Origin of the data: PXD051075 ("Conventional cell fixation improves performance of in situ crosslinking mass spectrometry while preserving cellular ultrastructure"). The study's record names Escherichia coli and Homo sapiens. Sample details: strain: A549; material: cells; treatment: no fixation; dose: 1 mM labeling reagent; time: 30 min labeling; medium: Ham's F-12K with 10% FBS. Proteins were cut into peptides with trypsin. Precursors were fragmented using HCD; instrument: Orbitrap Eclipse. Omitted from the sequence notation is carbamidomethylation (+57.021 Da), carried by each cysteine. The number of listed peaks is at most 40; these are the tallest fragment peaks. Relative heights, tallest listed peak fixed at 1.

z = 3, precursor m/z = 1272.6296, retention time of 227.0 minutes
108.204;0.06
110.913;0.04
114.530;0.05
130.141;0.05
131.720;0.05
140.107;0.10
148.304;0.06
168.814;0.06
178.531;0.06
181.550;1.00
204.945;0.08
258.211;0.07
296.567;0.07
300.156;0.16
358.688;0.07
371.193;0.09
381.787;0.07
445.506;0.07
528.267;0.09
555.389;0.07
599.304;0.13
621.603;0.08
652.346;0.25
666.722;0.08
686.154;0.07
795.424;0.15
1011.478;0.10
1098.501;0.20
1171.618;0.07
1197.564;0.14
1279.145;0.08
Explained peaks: 652.346 y6 | 1011.478 y9 +AQC | 1098.501 y10 +S | 1197.564 y11 +V | 528.267 b4 | 599.304 b5 +A | 300.156 b5²⁺ | 1171.618 b11 | 795.424 b7-H2O | 371.193 DK[Propionyl]A internal
Interpretation: DIDK[Propionyl]AITISSALQAGTVWVNCYGVVSAQCPFGGFK (confidence 0.40)
Observed mass: 3814.867 Da